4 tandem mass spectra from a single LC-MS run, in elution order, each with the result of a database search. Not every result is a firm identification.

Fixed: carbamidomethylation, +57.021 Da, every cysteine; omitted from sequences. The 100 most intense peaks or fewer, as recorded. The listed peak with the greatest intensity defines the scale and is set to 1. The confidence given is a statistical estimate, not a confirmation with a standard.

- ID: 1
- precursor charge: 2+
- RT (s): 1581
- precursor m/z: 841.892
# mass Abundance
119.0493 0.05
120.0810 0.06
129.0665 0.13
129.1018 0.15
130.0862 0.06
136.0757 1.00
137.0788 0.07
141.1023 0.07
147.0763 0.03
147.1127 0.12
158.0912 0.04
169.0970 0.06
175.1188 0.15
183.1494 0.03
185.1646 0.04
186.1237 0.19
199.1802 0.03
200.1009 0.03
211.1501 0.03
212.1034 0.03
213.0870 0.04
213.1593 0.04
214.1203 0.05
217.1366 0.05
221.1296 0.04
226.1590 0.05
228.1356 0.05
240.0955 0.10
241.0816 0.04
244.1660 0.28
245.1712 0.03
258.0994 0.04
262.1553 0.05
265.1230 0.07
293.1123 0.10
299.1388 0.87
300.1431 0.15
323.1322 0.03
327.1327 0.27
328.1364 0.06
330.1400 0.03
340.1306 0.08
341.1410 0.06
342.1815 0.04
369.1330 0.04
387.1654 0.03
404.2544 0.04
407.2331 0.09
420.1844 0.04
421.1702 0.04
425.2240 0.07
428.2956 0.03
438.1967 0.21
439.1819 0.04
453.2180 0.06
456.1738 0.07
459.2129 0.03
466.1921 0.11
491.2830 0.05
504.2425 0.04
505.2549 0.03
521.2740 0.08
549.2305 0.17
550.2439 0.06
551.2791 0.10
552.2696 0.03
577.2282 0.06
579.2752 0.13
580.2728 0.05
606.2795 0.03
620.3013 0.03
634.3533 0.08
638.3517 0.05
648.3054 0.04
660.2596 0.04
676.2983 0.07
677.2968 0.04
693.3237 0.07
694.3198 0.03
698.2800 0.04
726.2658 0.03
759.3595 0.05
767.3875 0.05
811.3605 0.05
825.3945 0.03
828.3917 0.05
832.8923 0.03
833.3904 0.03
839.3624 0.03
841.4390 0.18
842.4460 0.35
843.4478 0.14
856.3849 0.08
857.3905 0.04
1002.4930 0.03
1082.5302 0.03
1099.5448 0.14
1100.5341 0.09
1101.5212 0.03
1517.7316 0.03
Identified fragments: 129.1018 y1-H2O+, 130.0862 y1-NH3+, 136.0757 immonium Y, 137.0788 immonium Y isotope, 147.1127 y1+, 185.1646 internal VL-CO, 213.0870 internal PD, 213.1593 internal VL, 228.1356 internal LN, 244.1660 y2+, 245.1712 y2+ isotope, 293.1123 internal YE, 299.1388 a2+, 300.1431 a2+ isotope, 327.1327 b2+, 328.1364 b2+ isotope, 407.2331 y3+, 421.1702 internal YEQ, 456.1738 b3+, 466.1921 internal PDN[Ammonia-loss]GV, 504.2425 y4-NH3+, 521.2740 y4+, 579.2752 internal PDN[Ammonia-loss]GVL, 634.3533 y5+, 832.8923 precursor-H2O++, 833.3904 precursor-H2O++ isotope, 1002.4930 y9+, 1082.5302 y10-NH3+, 1099.5448 y10+
Match: YYEQPDN[Ammonia-loss]GVLNYPK
Confidence: 70%
Lower-ranked matches: other, probability 30%

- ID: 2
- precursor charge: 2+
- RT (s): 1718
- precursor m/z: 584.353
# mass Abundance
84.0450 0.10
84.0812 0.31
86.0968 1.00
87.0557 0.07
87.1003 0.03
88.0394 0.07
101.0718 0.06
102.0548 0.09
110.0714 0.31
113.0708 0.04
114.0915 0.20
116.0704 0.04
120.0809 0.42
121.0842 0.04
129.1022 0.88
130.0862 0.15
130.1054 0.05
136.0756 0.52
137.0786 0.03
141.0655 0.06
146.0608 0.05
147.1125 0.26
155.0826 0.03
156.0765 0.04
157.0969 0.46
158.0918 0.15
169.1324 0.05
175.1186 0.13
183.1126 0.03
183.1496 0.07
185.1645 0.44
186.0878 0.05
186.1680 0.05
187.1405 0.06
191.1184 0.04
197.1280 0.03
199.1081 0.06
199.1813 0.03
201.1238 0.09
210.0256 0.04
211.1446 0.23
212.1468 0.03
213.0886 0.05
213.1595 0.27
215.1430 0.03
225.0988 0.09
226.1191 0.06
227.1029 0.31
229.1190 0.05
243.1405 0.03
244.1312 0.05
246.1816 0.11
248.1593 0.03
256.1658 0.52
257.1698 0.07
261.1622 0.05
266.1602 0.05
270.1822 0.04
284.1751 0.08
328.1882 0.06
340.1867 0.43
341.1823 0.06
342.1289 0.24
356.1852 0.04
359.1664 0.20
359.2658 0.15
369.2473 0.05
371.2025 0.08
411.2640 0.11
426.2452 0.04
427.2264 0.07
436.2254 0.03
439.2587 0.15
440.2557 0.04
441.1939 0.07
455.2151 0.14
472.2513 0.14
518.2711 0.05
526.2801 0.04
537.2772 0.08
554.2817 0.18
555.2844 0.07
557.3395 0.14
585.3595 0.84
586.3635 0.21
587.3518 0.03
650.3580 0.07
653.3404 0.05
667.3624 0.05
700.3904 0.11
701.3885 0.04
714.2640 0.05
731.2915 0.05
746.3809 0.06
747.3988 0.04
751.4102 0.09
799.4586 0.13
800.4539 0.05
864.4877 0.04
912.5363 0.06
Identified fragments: 84.0450 immonium E-H2O, 84.0812 immonium K-NH3, 86.0968 immonium L/I, 87.1003 immonium L/I isotope, 88.0394 immonium D, 102.0548 immonium E, 129.1022 a2+, 130.0862 y1-NH3+, 130.1054 a2+ isotope, 147.1125 y1+, 157.0969 b2+, 246.1816 y2+, 256.1658 b3+, 257.1698 b3+ isotope, 284.1751 y5-H2O++, 328.1882 internal LVD, 340.1867 internal PEL, 342.1289 internal DPE, 359.2658 y3+, 369.2473 b4+, 439.2587 internal PELV, 455.2151 internal DPEL, 700.3904 y6+, 701.3885 y6+ isotope, 799.4586 y7+, 912.5363 y8+
Match: GVVLVDPELVK
Confidence: 99%
From protein: S-arrestin (Sag, P20443)

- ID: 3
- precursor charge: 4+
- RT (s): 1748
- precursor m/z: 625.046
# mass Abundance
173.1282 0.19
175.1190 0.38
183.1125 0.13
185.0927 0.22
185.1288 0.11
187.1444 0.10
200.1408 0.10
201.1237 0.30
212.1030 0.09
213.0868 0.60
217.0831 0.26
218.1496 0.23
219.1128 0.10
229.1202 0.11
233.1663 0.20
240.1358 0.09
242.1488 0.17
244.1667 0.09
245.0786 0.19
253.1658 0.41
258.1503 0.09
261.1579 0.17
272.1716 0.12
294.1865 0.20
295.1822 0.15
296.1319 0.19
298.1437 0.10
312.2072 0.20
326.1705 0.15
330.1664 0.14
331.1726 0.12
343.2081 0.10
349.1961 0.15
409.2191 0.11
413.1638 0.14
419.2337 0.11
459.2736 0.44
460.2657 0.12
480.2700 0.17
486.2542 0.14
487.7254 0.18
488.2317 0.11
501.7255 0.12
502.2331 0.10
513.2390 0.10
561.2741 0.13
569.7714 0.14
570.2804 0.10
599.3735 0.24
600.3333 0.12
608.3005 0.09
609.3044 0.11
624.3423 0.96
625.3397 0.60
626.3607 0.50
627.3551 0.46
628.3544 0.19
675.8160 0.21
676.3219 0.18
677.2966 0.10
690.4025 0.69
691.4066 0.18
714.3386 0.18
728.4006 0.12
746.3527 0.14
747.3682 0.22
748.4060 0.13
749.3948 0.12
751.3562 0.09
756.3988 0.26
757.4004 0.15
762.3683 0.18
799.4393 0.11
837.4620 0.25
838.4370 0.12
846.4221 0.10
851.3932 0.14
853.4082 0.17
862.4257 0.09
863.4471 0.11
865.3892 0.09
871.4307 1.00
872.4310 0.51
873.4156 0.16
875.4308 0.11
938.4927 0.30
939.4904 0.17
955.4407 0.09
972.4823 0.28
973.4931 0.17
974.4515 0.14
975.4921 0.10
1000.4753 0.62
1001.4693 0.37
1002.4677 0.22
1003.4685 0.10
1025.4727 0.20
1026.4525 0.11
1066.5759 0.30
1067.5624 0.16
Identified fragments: 200.1408 y2-H2O+, 201.1237 y2-NH3+, 218.1496 y2+, 295.1822 b2-NH3+, 312.2072 b2+, 326.1705 internal PDL, 349.1961 y3+, 459.2736 b3+, 486.2542 y4+, 513.2390 y9++, 569.7714 y10++, 627.3551 b5+, 628.3544 b5+ isotope, 675.8160 y12++, 676.3219 y12++ isotope, 714.3386 y6+, 756.3988 b6+, 757.4004 b6+ isotope, 851.3932 y7+, 853.4082 b7-H2O+, 871.4307 b7+, 872.4310 b7+ isotope, 972.4823 a8+, 973.4931 a8+ isotope, 1000.4753 b8+, 1025.4727 y9+
Match: [Acetyl]-LRFPAEDEFPDLSSHNNHMAK
Confidence: 85%
Lower-ranked matches: other, probability 15%
From protein: Creatine kinase B-type (Ckb, Q04447)

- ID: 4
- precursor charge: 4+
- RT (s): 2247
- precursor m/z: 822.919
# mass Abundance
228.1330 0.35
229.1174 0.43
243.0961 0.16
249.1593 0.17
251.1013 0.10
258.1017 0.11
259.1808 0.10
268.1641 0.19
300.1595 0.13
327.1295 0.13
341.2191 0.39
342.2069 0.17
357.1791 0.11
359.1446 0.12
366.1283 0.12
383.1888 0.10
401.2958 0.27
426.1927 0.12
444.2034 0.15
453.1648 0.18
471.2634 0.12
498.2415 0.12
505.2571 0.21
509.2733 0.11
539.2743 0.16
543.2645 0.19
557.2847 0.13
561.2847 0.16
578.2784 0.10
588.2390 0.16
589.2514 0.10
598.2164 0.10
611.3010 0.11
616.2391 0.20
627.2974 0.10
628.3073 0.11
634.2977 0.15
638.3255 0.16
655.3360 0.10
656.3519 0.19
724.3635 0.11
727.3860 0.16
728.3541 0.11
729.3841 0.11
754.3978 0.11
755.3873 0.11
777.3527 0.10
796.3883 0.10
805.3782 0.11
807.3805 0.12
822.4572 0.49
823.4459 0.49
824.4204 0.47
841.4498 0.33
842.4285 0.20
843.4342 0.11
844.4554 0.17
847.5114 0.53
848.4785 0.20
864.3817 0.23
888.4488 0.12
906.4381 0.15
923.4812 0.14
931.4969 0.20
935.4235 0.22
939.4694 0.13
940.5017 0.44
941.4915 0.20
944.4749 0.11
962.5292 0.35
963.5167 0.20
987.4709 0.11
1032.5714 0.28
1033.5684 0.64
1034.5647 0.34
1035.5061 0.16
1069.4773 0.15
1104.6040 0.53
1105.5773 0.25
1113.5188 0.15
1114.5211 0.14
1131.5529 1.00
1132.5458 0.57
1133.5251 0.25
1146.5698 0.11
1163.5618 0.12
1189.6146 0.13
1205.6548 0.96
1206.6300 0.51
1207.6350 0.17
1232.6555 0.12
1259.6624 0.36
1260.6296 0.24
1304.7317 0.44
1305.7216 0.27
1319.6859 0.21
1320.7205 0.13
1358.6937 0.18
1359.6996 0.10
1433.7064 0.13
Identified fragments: 268.1641 b3-H2O+, 366.1283 internal SDY, 444.2034 internal SVEQ, 505.2571 y4+, 543.2645 b5+, 557.2847 y10-H2O++, 627.2974 internal PVASE[Methyl]E, 634.2977 y5+, 656.3519 b6+, 727.3860 b7+, 777.3527 y6+, 841.4498 b8+, 864.3817 y7+, 923.4812 b9-NH3+, 935.4235 y8+, 940.5017 b9+, 987.4709 y17++, 1113.5188 y10-H2O+, 1114.5211 y10-H2O+ isotope, 1131.5529 y10+, 1259.6624 y11+, 1319.6859 b24-NH3++, 1358.6937 y12+, 1359.6996 y12+ isotope
Match: VSVEQIANVVLYSSDYYVKPVASE[Methyl]ETQEK
Confidence: 35%
Lower-ranked matches: other, probability 65%

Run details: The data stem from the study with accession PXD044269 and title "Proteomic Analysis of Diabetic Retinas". The sample was taken from Mus musculus. The study asks how diabetes changes the retinal proteome and O-glycoproteome in mice. Retinas from streptozotocin-induced diabetic and vehicle-treated control mice were taken 12 weeks after injection and analysed by global GeLC-MS/MS proteomics, with a separate O-glycan enriched workflow. Experimental condition: strain: C57BL/6J; material: retina; extract: global proteome (no glycan enrichment). Proteolysis: trypsin. These are HCD spectra acquired on LTQ Orbitrap Velos.